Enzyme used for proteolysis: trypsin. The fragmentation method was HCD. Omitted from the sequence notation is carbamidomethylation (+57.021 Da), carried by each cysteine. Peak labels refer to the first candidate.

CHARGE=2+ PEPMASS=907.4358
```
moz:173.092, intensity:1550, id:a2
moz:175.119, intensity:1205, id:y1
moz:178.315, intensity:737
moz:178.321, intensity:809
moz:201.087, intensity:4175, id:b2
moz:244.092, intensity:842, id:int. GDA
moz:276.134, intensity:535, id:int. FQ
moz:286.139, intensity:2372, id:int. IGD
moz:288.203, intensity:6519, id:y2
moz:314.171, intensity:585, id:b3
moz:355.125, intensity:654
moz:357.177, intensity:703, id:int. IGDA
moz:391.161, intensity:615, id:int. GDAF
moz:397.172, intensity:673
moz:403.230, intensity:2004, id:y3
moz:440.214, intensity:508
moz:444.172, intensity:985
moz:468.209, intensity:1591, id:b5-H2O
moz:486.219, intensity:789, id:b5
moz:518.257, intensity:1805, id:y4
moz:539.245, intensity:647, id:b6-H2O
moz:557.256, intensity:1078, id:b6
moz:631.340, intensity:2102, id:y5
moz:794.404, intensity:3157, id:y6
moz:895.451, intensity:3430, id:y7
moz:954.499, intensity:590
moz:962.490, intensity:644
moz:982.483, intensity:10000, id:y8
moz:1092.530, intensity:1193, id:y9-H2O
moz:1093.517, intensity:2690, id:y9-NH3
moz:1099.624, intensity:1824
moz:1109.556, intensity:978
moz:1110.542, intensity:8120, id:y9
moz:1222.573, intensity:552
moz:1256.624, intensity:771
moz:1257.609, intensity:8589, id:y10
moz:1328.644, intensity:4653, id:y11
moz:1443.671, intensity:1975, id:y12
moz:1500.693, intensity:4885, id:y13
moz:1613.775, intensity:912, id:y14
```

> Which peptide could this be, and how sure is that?
AEIGDAFQSTYIDDLR
Confidence: high
Other possibilities: AELGDAFQSTYIDDLR, very low
Mass alone cannot separate the I and L versions.

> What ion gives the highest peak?
The signal at m/z 982.483 is annotated y8: the last 8 residues (STYIDDLR), charge 1+.

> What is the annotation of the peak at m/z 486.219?
That's b5 at m/z 486.219, in other words the first 5 residues (AEIGD), charge 1+.